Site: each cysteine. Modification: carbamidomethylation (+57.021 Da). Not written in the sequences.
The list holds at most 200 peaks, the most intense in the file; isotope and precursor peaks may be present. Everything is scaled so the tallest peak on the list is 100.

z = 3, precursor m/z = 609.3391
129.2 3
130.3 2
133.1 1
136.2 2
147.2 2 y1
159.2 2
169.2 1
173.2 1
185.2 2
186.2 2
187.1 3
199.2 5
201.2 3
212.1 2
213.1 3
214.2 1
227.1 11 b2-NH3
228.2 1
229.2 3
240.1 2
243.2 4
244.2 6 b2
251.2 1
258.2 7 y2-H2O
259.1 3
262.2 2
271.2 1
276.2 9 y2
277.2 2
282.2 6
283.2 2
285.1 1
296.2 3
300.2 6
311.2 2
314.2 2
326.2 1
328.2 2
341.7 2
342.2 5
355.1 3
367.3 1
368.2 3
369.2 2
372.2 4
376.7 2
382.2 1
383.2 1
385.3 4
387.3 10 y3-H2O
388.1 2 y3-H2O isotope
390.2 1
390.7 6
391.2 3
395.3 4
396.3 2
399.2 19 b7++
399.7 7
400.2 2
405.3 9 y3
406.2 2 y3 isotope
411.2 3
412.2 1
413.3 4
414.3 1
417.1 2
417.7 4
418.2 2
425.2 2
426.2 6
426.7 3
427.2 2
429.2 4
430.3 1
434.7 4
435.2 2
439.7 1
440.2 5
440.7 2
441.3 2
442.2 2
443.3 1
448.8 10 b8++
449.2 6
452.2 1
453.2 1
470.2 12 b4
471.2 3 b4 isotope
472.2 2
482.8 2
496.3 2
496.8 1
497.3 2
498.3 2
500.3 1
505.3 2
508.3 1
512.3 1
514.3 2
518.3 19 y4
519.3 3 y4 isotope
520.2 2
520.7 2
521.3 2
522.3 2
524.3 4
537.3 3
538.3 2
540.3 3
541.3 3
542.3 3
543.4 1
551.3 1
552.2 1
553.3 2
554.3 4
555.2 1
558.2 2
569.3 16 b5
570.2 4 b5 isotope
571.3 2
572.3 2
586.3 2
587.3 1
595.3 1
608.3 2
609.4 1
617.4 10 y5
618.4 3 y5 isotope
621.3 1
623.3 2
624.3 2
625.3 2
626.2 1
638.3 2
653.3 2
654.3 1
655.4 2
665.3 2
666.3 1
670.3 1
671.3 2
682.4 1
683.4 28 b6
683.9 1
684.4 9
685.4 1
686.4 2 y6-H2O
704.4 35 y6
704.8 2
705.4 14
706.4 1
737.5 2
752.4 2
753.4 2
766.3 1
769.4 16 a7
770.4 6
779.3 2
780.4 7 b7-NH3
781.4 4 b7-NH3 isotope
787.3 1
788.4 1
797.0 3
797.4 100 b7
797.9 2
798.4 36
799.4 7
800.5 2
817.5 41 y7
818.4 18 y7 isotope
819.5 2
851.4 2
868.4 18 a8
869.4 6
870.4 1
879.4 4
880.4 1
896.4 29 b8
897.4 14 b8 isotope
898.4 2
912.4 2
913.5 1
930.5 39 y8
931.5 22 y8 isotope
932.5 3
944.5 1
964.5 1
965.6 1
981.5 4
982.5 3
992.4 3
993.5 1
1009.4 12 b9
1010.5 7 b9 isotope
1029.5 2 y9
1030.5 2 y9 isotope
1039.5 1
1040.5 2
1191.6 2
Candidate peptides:
- SRPEVNNVLLSVLEEK (confident, 99%)
Modified residues: none; Calculated mass: 1824.9945 Da; Mass error: +0.5 ppm; Intensity explained: 57%; Bond coverage: 13 of 15; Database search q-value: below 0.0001

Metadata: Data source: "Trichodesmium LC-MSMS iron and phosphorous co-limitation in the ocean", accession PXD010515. This sample is of Trichodesmium erythraeum IMS101 origin. The proteins were cleaved with trypsin. Instrument = Orbitrap Fusion. Fragment masses are of low resolution, good to about 0.5 m/z.